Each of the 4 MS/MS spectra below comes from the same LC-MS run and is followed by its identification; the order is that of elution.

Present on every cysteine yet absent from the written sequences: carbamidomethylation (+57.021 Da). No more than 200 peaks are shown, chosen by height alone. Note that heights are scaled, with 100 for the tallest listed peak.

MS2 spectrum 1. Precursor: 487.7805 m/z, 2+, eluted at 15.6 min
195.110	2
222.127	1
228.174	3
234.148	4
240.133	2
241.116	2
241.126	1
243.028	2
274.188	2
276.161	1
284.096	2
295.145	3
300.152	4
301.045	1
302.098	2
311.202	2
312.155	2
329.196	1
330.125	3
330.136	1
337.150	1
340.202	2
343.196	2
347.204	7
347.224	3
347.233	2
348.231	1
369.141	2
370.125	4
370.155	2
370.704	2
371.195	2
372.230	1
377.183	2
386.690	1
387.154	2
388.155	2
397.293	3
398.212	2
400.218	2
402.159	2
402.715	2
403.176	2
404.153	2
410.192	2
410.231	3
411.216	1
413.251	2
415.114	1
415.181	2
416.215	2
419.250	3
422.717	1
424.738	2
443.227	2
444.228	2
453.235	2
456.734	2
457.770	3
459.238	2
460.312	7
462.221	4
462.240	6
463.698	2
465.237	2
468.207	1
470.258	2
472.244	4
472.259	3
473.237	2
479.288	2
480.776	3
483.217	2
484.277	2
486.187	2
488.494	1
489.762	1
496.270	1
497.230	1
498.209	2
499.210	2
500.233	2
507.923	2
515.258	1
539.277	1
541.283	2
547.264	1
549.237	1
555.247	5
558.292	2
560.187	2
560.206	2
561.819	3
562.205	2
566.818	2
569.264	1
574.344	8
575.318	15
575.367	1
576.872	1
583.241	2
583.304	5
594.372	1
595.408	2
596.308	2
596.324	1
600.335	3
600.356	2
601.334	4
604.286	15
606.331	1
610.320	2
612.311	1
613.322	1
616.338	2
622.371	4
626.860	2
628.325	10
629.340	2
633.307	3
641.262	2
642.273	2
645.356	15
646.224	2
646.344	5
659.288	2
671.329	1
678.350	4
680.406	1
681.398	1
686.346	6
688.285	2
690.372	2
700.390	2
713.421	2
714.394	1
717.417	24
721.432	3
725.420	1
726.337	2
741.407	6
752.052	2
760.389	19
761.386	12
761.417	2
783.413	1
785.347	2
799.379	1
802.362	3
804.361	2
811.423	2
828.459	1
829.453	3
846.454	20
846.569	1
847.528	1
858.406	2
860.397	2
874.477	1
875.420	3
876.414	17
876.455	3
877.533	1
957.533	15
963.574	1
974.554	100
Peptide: KEAADLLSK
Reliability: 99%
PTMs: none
Precursor error: +2.1 ppm
Fragment matches: 974.554: p; 717.417: y7; 846.454: y8; 628.325: b6; 460.312: y4; 741.407: b7; 234.148: y2; 600.335: a6; 241.116: b2-NH3; 498.209: b5-NH3; 400.218: b4; 312.155: b3-NH3; 610.320: b6-H2O; 347.233: y3; 811.423: b8-NH3; 700.390: y7-NH3; 629.340: y6-NH3; 240.133: b2-H2O; 713.421: a7; 828.459: b8; 497.230: b5-H2O

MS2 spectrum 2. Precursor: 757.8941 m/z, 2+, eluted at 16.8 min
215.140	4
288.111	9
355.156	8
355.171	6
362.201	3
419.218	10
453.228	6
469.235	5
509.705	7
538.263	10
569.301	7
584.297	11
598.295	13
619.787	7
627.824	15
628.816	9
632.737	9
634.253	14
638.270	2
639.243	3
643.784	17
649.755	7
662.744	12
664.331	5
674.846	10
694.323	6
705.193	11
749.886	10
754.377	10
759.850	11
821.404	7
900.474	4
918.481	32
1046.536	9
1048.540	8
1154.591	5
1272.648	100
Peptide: IEPEQPATTSVNTK
Reliability: 90%
PTMs: none
Precursor error: +7.4 ppm
Fragment matches: 1272.648: y12; 918.481: y9; 627.824: y12-H2O²⁺; 1046.536: y10; 355.156: int. PEQ; 694.323: b6; 469.235: b4; 215.140: a2; 900.474: y9-H2O; 362.201: y3

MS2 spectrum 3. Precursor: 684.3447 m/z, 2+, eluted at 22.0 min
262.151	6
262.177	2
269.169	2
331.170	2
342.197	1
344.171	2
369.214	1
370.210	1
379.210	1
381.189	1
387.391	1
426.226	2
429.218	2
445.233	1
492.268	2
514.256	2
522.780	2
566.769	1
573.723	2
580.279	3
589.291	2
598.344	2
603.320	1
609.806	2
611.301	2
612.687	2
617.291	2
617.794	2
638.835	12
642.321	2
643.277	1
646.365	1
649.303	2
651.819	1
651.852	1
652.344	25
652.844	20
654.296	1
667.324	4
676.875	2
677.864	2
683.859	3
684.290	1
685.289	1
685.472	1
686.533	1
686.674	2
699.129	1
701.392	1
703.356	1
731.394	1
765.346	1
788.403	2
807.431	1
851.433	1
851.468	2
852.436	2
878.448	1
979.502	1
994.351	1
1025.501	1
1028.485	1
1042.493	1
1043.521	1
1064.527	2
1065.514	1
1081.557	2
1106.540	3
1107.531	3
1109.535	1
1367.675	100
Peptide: FRGELQM(+15.99)LDSR
Reliability: 90%
PTMs: oxidation on M7
Precursor error: +6.2 ppm
Fragment matches: 1367.675: p; 652.344: p-CH4SO²⁺; 652.844: p-CH4SO²⁺ iso1; 262.151: y2; 1106.540: b9; 344.171: b3-NH3; 765.346: y6; 731.394: b6; 603.320: b5; 878.448: y7

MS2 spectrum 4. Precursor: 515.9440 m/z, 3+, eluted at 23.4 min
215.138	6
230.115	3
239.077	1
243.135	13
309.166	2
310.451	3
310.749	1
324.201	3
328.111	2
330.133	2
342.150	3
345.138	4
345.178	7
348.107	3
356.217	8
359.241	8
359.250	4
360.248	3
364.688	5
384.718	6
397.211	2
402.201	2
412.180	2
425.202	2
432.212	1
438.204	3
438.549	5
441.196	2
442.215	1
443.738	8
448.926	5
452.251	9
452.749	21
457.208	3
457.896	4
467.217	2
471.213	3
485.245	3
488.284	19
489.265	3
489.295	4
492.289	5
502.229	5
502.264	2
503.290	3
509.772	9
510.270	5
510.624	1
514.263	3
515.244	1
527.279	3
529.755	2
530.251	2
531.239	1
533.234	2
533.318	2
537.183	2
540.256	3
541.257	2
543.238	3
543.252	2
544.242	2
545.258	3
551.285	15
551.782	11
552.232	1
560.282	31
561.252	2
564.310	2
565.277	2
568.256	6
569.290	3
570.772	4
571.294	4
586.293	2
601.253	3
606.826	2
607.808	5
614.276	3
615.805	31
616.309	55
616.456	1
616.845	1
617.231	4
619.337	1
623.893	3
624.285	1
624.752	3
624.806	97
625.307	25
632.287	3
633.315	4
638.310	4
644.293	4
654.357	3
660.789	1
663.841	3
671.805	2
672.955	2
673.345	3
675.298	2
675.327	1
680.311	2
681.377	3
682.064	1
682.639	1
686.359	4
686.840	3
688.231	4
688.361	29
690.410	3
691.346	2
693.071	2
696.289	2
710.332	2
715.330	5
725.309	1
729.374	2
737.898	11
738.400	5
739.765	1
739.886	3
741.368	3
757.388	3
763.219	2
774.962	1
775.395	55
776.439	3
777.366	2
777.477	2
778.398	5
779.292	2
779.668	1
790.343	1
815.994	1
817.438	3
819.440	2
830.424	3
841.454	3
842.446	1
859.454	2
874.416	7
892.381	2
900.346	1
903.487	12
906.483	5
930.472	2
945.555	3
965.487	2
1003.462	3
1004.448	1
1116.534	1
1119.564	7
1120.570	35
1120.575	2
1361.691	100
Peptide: ALIETDKSAEEIAR
Reliability: 99%
PTMs: none
Precursor error: +3.6 ppm
Fragment matches: 1361.691: y12; 624.806: y11²⁺; 775.395: y7; 615.805: y11-H2O²⁺; 560.282: y10²⁺; 688.361: y6; 625.307: y11²⁺ iso1; 488.284: y4; 551.285: y10-H2O²⁺; 243.135: int. IE; 903.487: y8; 737.898: y13²⁺; 551.782: y10-H2O²⁺ iso1; 509.772: y9²⁺; 452.251: y8²⁺; 359.241: y3; 356.217: int. LIE; 443.738: y8-NH3²⁺; 345.178: int. TDK; 1119.564: y10; 215.138: int. IE-CO; 738.400: y13²⁺ iso1; 510.270: y9²⁺ iso1; 686.359: b13²⁺; 360.248: y3 iso1; 757.388: y7-H2O; 1120.575: y10 iso1; 729.374: y13-NH3²⁺; 402.201: int. DKSA; 309.166: y5²⁺; 432.212: int. TDKS

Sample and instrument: The sample under study is from Brucella abortus. The sample: material: cell lysate; extract: Strep-tag affinity pull-down of MpcA (MagStrep XT beads). Protease used: trypsin. The spectra were recorded on timsTOF Pro.